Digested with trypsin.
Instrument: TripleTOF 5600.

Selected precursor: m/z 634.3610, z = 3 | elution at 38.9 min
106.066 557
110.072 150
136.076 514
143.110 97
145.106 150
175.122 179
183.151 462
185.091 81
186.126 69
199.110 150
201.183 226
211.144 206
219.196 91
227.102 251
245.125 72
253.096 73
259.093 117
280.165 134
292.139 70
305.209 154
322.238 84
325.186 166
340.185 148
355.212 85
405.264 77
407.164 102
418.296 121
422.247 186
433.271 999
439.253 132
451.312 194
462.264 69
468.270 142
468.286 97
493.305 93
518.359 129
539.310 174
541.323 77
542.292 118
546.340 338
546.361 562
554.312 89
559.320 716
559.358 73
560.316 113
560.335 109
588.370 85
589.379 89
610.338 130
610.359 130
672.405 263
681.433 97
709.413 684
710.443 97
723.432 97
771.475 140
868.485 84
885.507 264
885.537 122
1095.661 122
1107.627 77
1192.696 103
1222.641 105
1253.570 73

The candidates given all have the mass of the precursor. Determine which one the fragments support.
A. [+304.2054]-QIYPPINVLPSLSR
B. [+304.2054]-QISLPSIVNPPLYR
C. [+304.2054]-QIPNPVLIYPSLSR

A.

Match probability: 99%
Peaks accounted for: b1 (433.271); y5 (559.320); b3 (709.413); b2 (546.361); imm(Y) (136.076); int PI-CO (183.151); y8 (885.507); y6 (672.405); int PI (211.144); y1 (175.122); int PIN (325.186); y7 (771.475); y5²⁺ (280.165); a2 (518.359); y10 (1095.661); y5-NH3 (542.292); y11 (1192.696); a3 (681.433); y8-NH3 (868.485); int PS (185.091); y2-NH3 (245.125); y4 (462.264)